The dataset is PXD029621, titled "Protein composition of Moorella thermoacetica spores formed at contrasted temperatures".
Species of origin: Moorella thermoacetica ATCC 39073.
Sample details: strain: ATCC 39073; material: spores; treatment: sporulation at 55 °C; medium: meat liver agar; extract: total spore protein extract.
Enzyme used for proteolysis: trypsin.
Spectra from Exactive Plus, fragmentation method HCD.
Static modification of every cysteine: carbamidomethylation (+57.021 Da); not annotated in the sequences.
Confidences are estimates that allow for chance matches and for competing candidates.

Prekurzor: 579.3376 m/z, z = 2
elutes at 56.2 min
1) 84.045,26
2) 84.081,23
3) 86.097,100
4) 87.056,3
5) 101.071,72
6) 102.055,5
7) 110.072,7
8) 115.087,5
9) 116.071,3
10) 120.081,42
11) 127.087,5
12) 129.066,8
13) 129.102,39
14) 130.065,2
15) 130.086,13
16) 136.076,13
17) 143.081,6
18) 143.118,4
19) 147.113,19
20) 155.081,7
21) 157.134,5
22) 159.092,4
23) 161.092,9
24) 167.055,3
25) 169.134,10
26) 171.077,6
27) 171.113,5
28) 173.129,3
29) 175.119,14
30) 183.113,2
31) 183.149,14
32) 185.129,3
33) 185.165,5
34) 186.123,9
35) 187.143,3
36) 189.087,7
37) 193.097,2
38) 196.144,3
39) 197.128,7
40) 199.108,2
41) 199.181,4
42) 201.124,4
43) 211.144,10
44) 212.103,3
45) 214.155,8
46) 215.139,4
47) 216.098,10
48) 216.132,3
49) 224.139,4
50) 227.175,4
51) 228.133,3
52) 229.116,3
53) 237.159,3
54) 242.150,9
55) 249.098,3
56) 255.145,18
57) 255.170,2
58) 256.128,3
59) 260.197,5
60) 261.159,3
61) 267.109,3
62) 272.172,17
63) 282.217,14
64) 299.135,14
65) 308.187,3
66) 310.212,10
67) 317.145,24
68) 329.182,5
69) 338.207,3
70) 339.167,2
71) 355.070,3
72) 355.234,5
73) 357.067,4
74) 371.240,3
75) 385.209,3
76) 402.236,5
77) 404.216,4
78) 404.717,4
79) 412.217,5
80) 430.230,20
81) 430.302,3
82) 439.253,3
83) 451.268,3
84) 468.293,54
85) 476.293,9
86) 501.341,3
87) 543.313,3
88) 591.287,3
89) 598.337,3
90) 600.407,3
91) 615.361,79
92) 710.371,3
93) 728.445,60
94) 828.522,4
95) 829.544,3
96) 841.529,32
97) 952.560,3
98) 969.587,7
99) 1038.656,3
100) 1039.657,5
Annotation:
175.119: y1+
272.172: y2+
371.240: y3+
468.293: y4+
615.361: y5+
308.187: y5++
728.445: y6+
841.529: y7+
969.587: y8+
189.087: b2+
317.145: b3+
430.230: b4+
543.313: b5+
255.145: y2-NH3+
451.268: y4-NH3+
598.337: y5-NH3+
952.560: y8-NH3+
171.077: b2-H2O+
299.135: b3-H2O+
412.217: b4-H2O+
161.092: a2+
402.236: a4+
169.134: internal PV-CO
197.128: internal PV
199.181: internal LI-CO
214.155: internal QL-CO
216.098: internal SQ
227.175: internal LI
242.150: internal QL
261.159: internal IF
329.182: internal SQL
355.234: internal QLI
84.045: Imm-Q-NH3
86.097: Imm-L/I
101.071: Imm-Q
120.081: Imm-F
Likeliest peptide: TSQLIFPVPR 0.99
PTMs: none
Elemental formula: C54H88N14O14
Calculated mass: 1156.6604 Da
Mass error: +0.2 ppm
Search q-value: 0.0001
Measured neutral mass: 1156.661 Da
Order taken from the database: T1-S2